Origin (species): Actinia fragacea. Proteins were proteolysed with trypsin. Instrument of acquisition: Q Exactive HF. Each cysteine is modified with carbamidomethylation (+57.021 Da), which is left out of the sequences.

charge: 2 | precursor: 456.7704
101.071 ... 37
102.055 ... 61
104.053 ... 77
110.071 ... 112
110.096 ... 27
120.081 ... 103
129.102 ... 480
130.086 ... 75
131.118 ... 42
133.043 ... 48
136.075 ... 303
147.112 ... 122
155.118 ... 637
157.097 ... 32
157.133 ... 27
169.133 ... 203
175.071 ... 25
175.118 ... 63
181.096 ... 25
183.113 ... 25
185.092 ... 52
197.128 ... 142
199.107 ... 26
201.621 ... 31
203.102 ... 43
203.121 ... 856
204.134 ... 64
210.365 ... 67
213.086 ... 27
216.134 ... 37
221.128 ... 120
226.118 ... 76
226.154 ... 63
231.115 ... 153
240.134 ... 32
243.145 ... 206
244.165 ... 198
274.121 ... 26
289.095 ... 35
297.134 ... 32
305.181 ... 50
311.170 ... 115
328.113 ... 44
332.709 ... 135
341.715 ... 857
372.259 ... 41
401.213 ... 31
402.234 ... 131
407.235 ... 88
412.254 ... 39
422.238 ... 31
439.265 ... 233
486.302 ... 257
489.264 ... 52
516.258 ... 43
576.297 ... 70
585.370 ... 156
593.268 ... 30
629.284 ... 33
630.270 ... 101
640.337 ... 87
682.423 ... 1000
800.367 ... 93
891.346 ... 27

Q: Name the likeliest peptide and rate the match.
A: VMPVNKPK
Confidence in the match: very high

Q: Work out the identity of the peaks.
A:
* 147.112 = y1
* 244.165 = y2
* 372.259 = y3
* 486.302 = y4
* 585.370 = y5
* 682.423 = y6
* 341.715 = y6++
* 407.235 = y7++
* 231.115 = b2
* 129.102 = y1-H2O
* 130.086 = y1-NH3
* 226.154 = y2-H2O
* 203.121 = a2
* 169.133 = internal PV-CO
* 197.128 = internal PV
* 243.145 = internal NK
* 311.170 = internal PVN
* 439.265 = internal PVNK
* 104.053 = imm M

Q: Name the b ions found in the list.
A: b2.

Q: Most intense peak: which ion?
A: m/z 682.423 represents y6, namely the last 6 residues (PVNKPK), charge 1+.